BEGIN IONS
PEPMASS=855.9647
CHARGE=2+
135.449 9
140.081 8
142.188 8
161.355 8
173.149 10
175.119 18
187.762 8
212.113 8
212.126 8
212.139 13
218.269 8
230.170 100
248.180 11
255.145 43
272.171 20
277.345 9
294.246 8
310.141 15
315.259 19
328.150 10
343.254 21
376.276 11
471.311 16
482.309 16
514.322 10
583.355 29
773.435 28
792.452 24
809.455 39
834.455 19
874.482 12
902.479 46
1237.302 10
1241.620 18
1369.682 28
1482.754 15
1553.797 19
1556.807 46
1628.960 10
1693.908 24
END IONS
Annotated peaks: 175.119: y1; 272.171: y2; 482.309: y4; 583.355: y5; 809.455: y7; 343.254: b1; 471.311: b2; 773.435: b5; 902.479: b6; 255.145: y2-NH3; 315.259: a1; 874.482: a6; 310.141: int. PET-H2O; 328.150: int. PET; 230.170: cleaved tag
Plausible peptides:
* [TMT6plex]-LQSSQEPETPIPR (firm)
Modified residues: a TMT 6/10/11-plex tag on the N-terminus | Chemical formula: C71[13C]4H124N19[15N]O25 | Calculated mass: 1709.9151 Da | Matched intensity: 55% | Backbone bonds with an ion: 8 of 12 | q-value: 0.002 | Source protein: MAGE family member D2 (MAGED2, A0A8C0NCF1) | Location: 261-273 | Organism: Canis lupus | Measured neutral mass: 1709.915 Da | Order not shown by the fragments: S3-Q5, P7-E8, P10-I11

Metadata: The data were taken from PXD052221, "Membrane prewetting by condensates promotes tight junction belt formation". The sample was sourced from Canis lupus familiaris. Recorded for this sample: strain: MDCK-II. The digest was prepared with trypsin. The peptides were measured on Orbitrap Fusion Lumos.